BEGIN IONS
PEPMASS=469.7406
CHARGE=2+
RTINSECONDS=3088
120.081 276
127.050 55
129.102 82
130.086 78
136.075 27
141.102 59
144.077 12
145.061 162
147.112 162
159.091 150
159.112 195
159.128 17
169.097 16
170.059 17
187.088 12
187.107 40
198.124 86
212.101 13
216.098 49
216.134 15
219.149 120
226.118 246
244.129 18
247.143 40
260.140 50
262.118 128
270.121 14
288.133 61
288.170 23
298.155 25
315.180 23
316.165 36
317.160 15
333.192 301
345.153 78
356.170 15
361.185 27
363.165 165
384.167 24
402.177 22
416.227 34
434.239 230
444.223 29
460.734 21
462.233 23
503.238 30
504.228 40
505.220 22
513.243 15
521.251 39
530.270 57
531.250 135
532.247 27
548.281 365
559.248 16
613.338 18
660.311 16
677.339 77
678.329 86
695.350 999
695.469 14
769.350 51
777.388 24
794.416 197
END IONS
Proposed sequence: GSVFNTWK, 99%
Mods: none
Monoisotopic mass: 937.4658 Da
Explained intensity: 88%
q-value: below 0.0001
Protein: Pleckstrin (PLEK, P08567)
Organism: Homo sapiens
Measured neutral mass: 937.467 Da
Residues whose order the peaks leave open: G1-S2
Labelled peaks:
120.081  immonium F
127.050  b2-H2O
129.102  y1-H2O
130.086  y1-NH3
145.061  b2
147.112  y1
159.091  immonium W
159.112  SV-CO internal
169.097  SV-H2O internal
187.107  SV internal
216.098  NT internal
216.134  a3
219.149  VF-CO internal
226.118  b3-H2O
244.129  b3
247.143  VF internal
260.140  TW-CO internal
262.118  FN internal
270.121  TW-H2O internal
288.133  TW internal
315.180  y2-H2O
316.165  y2-NH3
333.192  y2
345.153  FNT-H2O internal
361.185  VFN internal
363.165  FNT internal
384.167  NTW-H2O internal
402.177  NTW internal
416.227  y3-H2O
434.239  y3
460.734  precursor-H2O++
462.233  VFNT internal
530.270  y4-H2O
531.250  y4-NH3
548.281  y4
677.339  y5-H2O
678.329  y5-NH3
695.350  y5
777.388  y6-NH3
794.416  y6

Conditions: Derived from Homo sapiens. Sample details: material: L-PRF conditioned medium; extract: conditioned medium, 3 kDa ultrafiltration. The digesting enzyme was trypsin. Instrument = LTQ Orbitrap Elite; fragmentation = HCD.